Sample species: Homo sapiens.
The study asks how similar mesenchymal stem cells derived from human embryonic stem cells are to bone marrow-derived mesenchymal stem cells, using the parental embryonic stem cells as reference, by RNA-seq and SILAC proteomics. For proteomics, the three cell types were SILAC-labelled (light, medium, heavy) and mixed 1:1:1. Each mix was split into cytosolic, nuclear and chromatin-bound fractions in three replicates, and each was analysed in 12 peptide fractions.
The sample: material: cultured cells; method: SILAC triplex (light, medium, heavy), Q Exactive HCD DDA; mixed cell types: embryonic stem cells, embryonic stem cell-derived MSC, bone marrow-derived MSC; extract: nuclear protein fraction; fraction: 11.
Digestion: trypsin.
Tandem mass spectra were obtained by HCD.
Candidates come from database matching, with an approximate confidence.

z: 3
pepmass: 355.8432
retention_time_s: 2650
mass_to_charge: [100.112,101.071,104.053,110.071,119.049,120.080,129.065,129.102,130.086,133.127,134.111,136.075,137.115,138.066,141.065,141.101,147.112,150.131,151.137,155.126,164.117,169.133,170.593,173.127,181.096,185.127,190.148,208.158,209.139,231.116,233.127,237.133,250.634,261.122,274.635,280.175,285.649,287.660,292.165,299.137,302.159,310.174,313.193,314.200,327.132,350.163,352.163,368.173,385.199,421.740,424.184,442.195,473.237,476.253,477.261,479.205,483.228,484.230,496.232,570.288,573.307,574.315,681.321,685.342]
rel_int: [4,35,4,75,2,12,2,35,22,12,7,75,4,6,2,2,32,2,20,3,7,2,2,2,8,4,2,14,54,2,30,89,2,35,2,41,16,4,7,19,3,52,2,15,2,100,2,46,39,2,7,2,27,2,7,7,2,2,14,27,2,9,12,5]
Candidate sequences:
1. HVMQPYYK (99%)
Mods: none | Molecular formula: C50H72N12O12S | Calculated mass: 1064.5113 Da | Matched intensity: 67% | Bonds covered: 6 of 7 | Organism: Homo sapiens | Observed mass: 1064.508 Da | Residues the ladder does not order: H1-V2
Explained peaks:
- Q immonium, 101.07
- M immonium, 104.05
- H immonium, 110.07
- y(1)-H2O, 129.10
- y(1)-NH3, 130.09
- Y immonium, 136.08
- y(1), 147.11
- a(2), 209.14
- internal-VM, 231.12
- internal-PY-CO, 233.13
- b(2), 237.13
- internal-PY, 261.12
- y(4)++, 285.65
- y(2)-H2O, 292.17
- internal-YY-CO, 299.14
- y(2), 310.17
- internal-YY, 327.13
- b(3), 368.17
- internal-PYY, 424.18
- y(3), 473.24
- b(4)-NH3, 479.21
- b(4), 496.23
- y(4), 570.29
- y(5)-NH3, 681.32